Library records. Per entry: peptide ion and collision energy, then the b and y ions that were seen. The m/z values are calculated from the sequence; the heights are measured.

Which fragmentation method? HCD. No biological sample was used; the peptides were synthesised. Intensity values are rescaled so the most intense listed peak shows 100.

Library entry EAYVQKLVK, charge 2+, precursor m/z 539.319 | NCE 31
> 147.113[100%] "y1"
> 201.087[39%] "b2"
> 246.181[17%] "y2"
> 357.747[8%] "y6^2"
> 359.265[16%] "y3"
> 364.150[27%] "b3"
> 439.279[55%] "y7^2"
> 474.797[31%] "y8^2"
> 487.360[27%] "y4"
> 615.419[73%] "y5"
> 714.487[73%] "y6"
> 832.456[21%] "b7"
> 877.551[67%] "y7"
> 931.525[15%] "b8"

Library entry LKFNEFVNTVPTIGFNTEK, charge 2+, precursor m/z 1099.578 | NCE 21
> 147.113[1%] "y1"
> 242.186[6%] "b2"
> 276.155[2%] "y2"
> 377.203[3%] "y3"
> 389.255[3%] "b3"
> 491.246[6%] "y4"
> 632.340[8%] "b5"
> 638.314[2%] "y5"
> 695.336[26%] "y6"
> 779.409[7%] "b6"
> 808.420[3%] "y7"
> 878.477[20%] "b7"
> 909.468[3%] "y8"
> 962.004[1%] "b17^2"
> 978.989[3%] "y17^2"
> 992.520[7%] "b8"
> 1006.520[100%] "y9"
> 1026.526[3%] "b18^2"
> 1093.568[10%] "b9"
> 1105.589[14%] "y10"
> 1192.636[62%] "b10"
> 1206.636[8%] "y11"
> 1320.679[23%] "y12"
> 1390.737[3%] "b12"
> 1419.748[10%] "y13"
> 1503.821[11%] "b13"
> 1566.816[8%] "y14"
> 1707.911[2%] "b15"
> 1809.902[2%] "y16"
> 1956.970[3%] "y17"

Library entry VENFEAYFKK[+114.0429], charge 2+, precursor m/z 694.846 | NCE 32
> 229.118[90%] "b2"
> 261.156[42%] "y1"
> 343.161[66%] "b3"
> 389.251[95%] "y2"
> 490.230[12%] "b4"
> 523.769[4%] "y7^2"
> 536.319[82%] "y3"
> 580.790[2%] "y8^2"
> 619.272[4%] "b5"
> 690.309[3%] "b6"
> 699.382[73%] "y4"
> 770.420[100%] "y5"
> 899.462[80%] "y6"
> 1046.531[45%] "y7"
> 1160.573[44%] "y8"
> 1289.616[8%] "y9"

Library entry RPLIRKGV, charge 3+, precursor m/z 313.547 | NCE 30
> 118.086[36%] "y1"
> 254.161[100%] "b2"
> 303.203[23%] "y3"
> 318.719[80%] "b5^2"
> 367.245[93%] "b3"
> 382.766[85%] "b6^2"
> 391.766[49%] "y7^2"
> 411.277[73%] "b7^2"
> 459.304[39%] "y4"
> 480.329[32%] "b4"
> 572.388[47%] "y5"
> 685.472[45%] "y6"
> 782.525[28%] "y7"

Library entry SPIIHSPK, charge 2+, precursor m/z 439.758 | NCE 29
> 147.113[8%] "y1"
> 185.092[34%] "b2"
> 234.632[2%] "y4^2"
> 244.166[24%] "y2"
> 291.174[1%] "y5^2"
> 298.176[22%] "b3"
> 331.198[36%] "y3"
> 347.716[8%] "y6^2"
> 396.242[100%] "y7^2"
> 411.260[5%] "b4"
> 468.257[33%] "y4"
> 548.319[9%] "b5"
> 581.341[68%] "y5"
> 635.351[6%] "b6"
> 694.425[66%] "y6"
> 732.404[2%] "b7"
> 791.477[6%] "y7"

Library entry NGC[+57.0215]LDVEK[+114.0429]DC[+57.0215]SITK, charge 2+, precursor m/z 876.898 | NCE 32
> 147.113[16%] "y1"
> 172.072[13%] "b2"
> 248.160[42%] "y2"
> 332.102[88%] "b3"
> 560.213[22%] "b5"
> 608.307[31%] "y5"
> 723.334[49%] "y6"
> 791.366[19%] "y12^2"
> 819.877[44%] "y13^2"
> 965.472[56%] "y7"
> 1094.515[90%] "y8"
> 1193.583[61%] "y9"
> 1308.610[100%] "y10"
> 1421.694[50%] "y11"

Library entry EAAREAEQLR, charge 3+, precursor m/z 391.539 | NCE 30
> 175.119[59%] "y1"
> 201.087[5%] "b2"
> 208.634[1%] "y3^2"
> 214.616[1%] "b4^2"
> 288.203[57%] "y2"
> 416.262[100%] "y3"
> 428.225[5%] "b4"
> 451.246[21%] "y7^2"
> 486.765[67%] "y8^2"
> 522.283[36%] "y9^2"
> 545.304[57%] "y4"
> 557.268[3%] "b5"
> 616.341[10%] "y5"
> 628.305[2%] "b6"
> 745.384[5%] "y6"
> 757.348[1%] "b7"

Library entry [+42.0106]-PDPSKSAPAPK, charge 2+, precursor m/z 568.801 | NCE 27
> 147.113[3%] "y1"
> 244.166[45%] "y2"
> 255.098[7%] "b2"
> 315.203[2%] "y3"
> 349.713[1%] "y7^2"
> 352.150[2%] "b3"
> 393.229[1%] "y8^2"
> 411.703[1%] "b8^2"
> 412.255[8%] "y4"
> 439.182[1%] "b4"
> 441.756[100%] "y9^2"
> 483.293[3%] "y5"
> 570.325[10%] "y6"
> 654.309[2%] "b6"
> 698.420[3%] "y7"
> 725.346[6%] "b7"
> 785.452[5%] "y8"
> 882.504[14%] "y9"
> 893.436[14%] "b9"
> 997.531[9%] "y10"

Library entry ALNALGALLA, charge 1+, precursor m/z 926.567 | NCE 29
> 185.128[7%] "b2"
> 203.139[3%] "y2"
> 299.171[49%] "b3"
> 370.208[100%] "b4"
> 444.282[2%] "y5"
> 483.293[33%] "b5"
> 540.314[34%] "b6"
> 557.366[5%] "y6"
> 611.351[93%] "b7"
> 628.403[2%] "y7"
> 724.435[79%] "b8"
> 837.519[20%] "b9"